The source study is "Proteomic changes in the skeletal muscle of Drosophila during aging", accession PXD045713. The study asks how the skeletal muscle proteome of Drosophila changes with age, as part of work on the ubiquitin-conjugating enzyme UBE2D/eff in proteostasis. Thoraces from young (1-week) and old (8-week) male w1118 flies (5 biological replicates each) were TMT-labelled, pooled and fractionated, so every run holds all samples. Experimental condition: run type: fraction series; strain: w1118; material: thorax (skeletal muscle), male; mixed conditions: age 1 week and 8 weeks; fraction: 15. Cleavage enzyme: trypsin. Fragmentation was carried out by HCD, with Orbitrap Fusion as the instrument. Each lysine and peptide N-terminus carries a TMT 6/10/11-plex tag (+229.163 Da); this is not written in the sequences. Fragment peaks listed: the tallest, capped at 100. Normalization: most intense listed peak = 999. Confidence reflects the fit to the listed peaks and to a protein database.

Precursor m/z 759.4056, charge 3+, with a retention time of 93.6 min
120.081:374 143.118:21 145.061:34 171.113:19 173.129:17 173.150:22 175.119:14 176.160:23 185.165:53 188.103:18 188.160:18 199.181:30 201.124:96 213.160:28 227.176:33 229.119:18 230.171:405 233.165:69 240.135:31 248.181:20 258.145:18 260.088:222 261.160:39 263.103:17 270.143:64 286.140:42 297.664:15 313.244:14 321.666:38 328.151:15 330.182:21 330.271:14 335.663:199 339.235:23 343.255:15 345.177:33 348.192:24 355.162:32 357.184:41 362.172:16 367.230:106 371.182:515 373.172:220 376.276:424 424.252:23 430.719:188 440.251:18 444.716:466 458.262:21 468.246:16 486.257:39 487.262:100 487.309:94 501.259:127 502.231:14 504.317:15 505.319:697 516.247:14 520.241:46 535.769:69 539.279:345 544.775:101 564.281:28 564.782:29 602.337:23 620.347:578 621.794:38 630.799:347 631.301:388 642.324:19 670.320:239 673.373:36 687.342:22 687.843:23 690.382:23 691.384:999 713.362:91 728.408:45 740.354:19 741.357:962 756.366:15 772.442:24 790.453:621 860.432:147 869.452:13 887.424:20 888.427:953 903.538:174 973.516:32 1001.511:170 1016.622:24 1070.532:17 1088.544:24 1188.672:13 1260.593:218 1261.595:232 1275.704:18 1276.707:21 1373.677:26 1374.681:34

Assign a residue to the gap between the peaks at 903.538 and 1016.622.
The gap is 113.084, which matches leucine or isoleucine (L/I), residue mass 113.084.

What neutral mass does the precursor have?
The value is 2275.195 Da, the product of (m/z − 1.00728) and 3.

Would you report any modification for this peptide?
None to report.

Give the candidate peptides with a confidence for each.
HGDMAFISGDLLVADEK, 99%

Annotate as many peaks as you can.
ion	m/z
y1	376.276
y2	505.319
y3	620.347
y4	691.384
y5	790.453
y6	903.538
y7	1016.622
y9	1188.672
y10	1275.704
b1	367.230
b2	424.252
b3	539.279
b3^2+	270.143
b4	670.320
b4^2+	335.663
b5	741.357
b5^2+	371.182
b6	888.427
b6^2+	444.716
b7	1001.511
b7^2+	501.259
b8	1088.544
b8^2+	544.775
b10	1260.593
b10^2+	630.799
b11	1373.677
b11^2+	687.342
y2-18	487.309
y3-18	602.337
y4-18	673.373
y5-18	772.442
b8-18	1070.532
b8-18^2+	535.769
b9-18^2+	564.281
b10-18^2+	621.794
a1	339.235
a4	642.324
a5	713.362
a6	860.432
a7	973.516
int(VA-28)	143.118
int(SG)	145.061
int(VA)	171.113
int(IS-28)	173.129
int(LV-28)	185.165
int(LL-28)	199.181
int(IS)	201.124
int(LV)	213.160
int(LL)	227.176
int(DL)	229.119
int(FI-28)	233.165
int(ISG-18)	240.135
int(ISG)	258.145
int(SGD)	260.088
int(FI)	261.160
int(GDL)	286.140
int(FIS-18)	330.182
int(FIS)	348.192
int(ISGD)	373.172
imm. F	120.081
tag ion	230.171
b9-18^2+ iso1	564.782
b10^2+ iso1	631.301
b11^2+ iso1	687.843
b10 iso1	1261.595
y10 iso1	1276.707
b11 iso1	1374.681